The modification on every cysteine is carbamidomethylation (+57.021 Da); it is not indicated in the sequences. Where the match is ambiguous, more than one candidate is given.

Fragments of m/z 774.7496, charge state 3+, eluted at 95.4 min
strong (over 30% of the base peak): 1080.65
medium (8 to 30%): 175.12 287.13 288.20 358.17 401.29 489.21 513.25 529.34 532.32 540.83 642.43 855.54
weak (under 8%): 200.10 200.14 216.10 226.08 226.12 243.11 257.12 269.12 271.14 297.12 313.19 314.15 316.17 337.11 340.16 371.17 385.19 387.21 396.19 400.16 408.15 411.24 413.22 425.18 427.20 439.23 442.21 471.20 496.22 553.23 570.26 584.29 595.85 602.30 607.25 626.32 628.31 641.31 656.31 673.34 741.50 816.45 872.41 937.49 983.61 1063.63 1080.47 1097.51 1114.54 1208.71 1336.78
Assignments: {"y1 +R": 175.12, "y2 +L": 288.20, "y3 +L": 401.29, "y4 +Q": 529.34, "y5 +L": 642.43, "y6 +V": 741.50, "y7 +N": 855.54, "y8 +Q": 983.61, "y9 +P": 1080.65, "y9++": 540.83, "y10 +Q": 1208.71, "y11 +Q": 1336.78, "b3 +ASQ": 287.13, "b4 +A": 358.17, "b5 +M": 489.21, "b6 +L": 602.30, "b7 +A": 673.34, "b11": 1114.54, "y9-NH3": 1063.63, "y9-NH3++": 532.32, "b3-H2O": 269.12, "b4-H2O": 340.16, "b5-H2O": 471.20, "b6-H2O": 584.29, "b7-NH3": 656.31, "b11-NH3": 1097.51, "internal QA": 200.10, "internal SQ": 216.10, "internal QP": 226.12, "internal NQ": 243.11, "internal QQ": 257.12, "internal AQA": 271.14, "internal LAQ": 313.19, "internal QAN": 314.15, "internal AML": 316.17, "internal NQQ": 371.17, "internal AQAN": 385.19, "internal AMLA": 387.21, "internal PQNV": 439.23, "internal QANQ": 442.21}
Proposed peptide: ASQAMLAQANQQPQNVLQLLR (0.99)
Elemental formula: C98H168N32O31S; Error: -0.2 ppm; Explained intensity: 84%; Backbone bonds with an ion: 16 of 20; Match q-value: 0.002

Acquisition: Species listed for the study: Escherichia coli and Bacillus subtilis subsp. subtilis 6051-HGW. Digestion: trypsin. Spectra were acquired by HCD fragmentation; the instrument was Q Exactive Plus.